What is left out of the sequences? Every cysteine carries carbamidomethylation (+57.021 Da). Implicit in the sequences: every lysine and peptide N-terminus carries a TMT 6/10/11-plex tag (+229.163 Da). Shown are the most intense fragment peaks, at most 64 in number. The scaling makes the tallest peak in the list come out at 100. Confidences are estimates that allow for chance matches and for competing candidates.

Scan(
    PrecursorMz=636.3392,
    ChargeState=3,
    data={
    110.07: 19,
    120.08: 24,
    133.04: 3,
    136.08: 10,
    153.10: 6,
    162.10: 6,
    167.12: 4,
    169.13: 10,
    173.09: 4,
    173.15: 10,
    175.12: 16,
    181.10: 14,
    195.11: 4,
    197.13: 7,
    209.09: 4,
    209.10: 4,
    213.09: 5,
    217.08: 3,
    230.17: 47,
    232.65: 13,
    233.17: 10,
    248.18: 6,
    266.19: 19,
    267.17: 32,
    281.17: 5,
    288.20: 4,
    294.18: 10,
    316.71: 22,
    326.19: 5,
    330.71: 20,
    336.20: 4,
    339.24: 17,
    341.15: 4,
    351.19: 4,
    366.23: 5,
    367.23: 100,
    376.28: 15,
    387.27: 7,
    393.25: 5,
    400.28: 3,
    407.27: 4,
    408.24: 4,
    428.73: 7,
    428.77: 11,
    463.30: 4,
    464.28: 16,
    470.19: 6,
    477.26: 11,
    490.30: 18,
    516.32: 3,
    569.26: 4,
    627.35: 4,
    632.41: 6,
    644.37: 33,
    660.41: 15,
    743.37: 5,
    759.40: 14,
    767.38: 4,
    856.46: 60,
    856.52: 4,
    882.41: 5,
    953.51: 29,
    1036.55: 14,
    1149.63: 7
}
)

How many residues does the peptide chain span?
Peptide length = 14 residues.

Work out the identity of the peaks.
110.07: imm. H
167.12: int. PP-CO
169.13: int. PV-CO
175.12: y1
195.11: int. PP
197.13: int. PV
213.09: int. PD
230.17: cleaved tag
232.65: b2^2+
281.17: b3^2+
288.20: y2
294.18: int. PPV
330.71: b4^2+
339.24: a1
341.15: int. PDQ
367.23: b1
387.27: y3
407.27: int. PPVL
428.73: y7^2+
428.77: b6-H3PO4^2+
464.28: b2
470.19: int. PDQE
477.26: y8^2+
516.32: y4
569.26: int. PDQEV
627.35: y5-NH3
632.41: a4
644.37: y5
660.41: b4
759.40: y6
856.46: y7
856.52: b6-H3PO4
953.51: y8
1036.55: y9-H3PO4
1149.63: y10-H3PO4

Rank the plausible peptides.
1) HPPVLT[Phospho]PPDQEVIR: 0.99